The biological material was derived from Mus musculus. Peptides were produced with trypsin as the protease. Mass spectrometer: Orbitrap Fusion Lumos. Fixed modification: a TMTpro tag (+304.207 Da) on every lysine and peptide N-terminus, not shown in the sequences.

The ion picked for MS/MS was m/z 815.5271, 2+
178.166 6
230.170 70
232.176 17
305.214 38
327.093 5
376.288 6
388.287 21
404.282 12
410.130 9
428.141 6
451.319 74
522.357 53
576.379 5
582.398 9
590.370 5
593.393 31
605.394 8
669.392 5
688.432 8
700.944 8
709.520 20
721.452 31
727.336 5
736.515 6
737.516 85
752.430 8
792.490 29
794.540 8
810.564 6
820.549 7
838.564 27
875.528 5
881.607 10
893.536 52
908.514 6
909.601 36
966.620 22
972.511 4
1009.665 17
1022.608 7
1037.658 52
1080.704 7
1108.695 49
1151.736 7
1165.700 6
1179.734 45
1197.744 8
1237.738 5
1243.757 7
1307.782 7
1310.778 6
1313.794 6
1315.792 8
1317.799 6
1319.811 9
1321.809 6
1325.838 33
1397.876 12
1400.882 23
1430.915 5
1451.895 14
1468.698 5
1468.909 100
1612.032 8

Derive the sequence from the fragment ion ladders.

From precursor m/z 815.5271 and charge 2+, the neutral mass comes to 1629.040 Da.

y series read C-terminus first; origin at water plus a proton (19.018):
y1 451.319: +432.301 = K(+304.21)
y2 522.357: +71.038 = A
y3 593.393: +71.036 = A
y(n) 721.452: +128.059 = a gap that may be Q, or A + G (this step gives no order)
y(n) 792.490: +71.038 = A
y(n) 893.536: +101.046 = T
What is left from the last y ion to MH+: 736.51 = K(+304.21) with the terminal +304.21

The b series goes from the N-terminus, and its starting value is a proton (1.007):
b1 737.516: +736.509 = K(+304.21) with the terminal +304.21
b2 838.564: +101.048 = T
b3 909.601: +71.037 = A
b4 966.620: +57.019 = G
b5 1037.658: +71.038 = A
b6 1108.695: +71.037 = A
b7 1179.734: +71.039 = A
End of the b ladder to MH+ - H2O: 432.30 = K(+304.21)

The matched sequence, KTAGAAAK, has a theoretical mass of 1629.040 Da.

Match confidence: 0.99
Annotated peaks: 737.516 [b1]; 451.319 [y1]; 522.357 [y2]; 1037.658 [b5]; 893.536 [y7]; 1108.695 [b6]; 1179.734 [b7]; 305.214 [whole tag]; 909.601 [b3]; 593.393 [y3]; 721.452 [y5]; 792.490 [y6]; 838.564 [b2]; 966.620 [b4]; 709.520 [a1]; 1009.665 [a5]; 881.607 [a3]; 1080.704 [a6]; 1151.736 [a7]; 820.549 [b2-H2O]; 810.564 [a2]; 590.370 [b7^2+]; 875.528 [y7-H2O]